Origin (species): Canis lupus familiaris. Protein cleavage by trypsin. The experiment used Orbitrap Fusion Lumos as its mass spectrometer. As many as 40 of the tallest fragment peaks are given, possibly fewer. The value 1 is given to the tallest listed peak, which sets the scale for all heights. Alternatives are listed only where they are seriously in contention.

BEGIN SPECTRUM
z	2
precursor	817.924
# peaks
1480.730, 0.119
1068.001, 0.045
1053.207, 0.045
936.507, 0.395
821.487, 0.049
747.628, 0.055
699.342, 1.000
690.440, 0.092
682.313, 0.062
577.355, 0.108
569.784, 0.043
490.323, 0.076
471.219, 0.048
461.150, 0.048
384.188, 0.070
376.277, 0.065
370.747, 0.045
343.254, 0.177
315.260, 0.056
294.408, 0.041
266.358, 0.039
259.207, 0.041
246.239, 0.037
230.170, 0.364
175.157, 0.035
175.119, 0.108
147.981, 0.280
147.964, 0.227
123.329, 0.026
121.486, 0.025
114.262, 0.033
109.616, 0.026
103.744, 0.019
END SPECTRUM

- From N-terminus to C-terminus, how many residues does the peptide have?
  It has 12 residues.

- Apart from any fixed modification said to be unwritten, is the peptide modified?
  Yes. The peptide carries the following: a TMT 6/10/11-plex tag on the N-terminus.

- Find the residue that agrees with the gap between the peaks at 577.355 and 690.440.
  A difference of 113.085 is observed; it matches leucine or isoleucine (L/I), residue mass 113.084.

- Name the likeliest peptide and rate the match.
  1. [TMT6plex]-LFSLMDPNSPER (99%)

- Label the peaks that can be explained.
  175.119 y1
230.170 cleaved tag
315.260 a1
343.254 b1
384.188 y3-NH3
471.219 y4-NH3
490.323 b2
577.355 b3
682.313 y6-NH3
690.440 b4
699.342 y6
821.487 b5
936.507 b6

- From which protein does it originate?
  Guided entry of tail-anchored proteins factor 4 (GET4, A0A8C0RD33), residues 247 to 258.